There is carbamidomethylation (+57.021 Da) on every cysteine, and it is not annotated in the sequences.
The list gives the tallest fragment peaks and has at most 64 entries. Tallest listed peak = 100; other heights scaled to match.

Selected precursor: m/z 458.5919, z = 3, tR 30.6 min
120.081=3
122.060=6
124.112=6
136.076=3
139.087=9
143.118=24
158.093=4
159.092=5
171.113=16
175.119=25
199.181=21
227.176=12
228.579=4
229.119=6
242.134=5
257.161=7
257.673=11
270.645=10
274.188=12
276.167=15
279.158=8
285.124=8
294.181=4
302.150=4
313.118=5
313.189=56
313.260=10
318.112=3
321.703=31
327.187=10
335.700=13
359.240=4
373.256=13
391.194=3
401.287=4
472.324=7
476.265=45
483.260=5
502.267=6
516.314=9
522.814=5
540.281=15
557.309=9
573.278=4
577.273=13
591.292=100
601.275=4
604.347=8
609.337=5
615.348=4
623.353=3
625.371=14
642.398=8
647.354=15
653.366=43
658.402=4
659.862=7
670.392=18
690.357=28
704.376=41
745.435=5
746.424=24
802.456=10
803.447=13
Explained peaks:
| m/z | ion |
|---|---|
| 476.265 | y4 |
| 653.366 | b6-NH3 |
| 704.376 | y6 |
| 670.392 | b6 |
| 335.700 | b6²⁺ |
| 327.187 | b6-NH3²⁺ |
| 257.161 | b2 |
| 623.353 | y11²⁺ |
| 120.081 | b2-H2O²⁺ |
ID: QKLTAQVEELSK
Assignment confidence: leaning
Other possibilities: none in contention
Measured neutral mass: 1372.754 Da

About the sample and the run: Taxonomy: Homo sapiens. Conditions of this sample: material: stress granule immunoprecipitate; genotype: FUS P525L; treatment: anti-GFP pull-down (GFP-G3BP1); stress: sodium arsenite 0.5 mM. Peptides were produced with trypsin as the protease. Instrument = Orbitrap Exploris 480; fragmentation = HCD.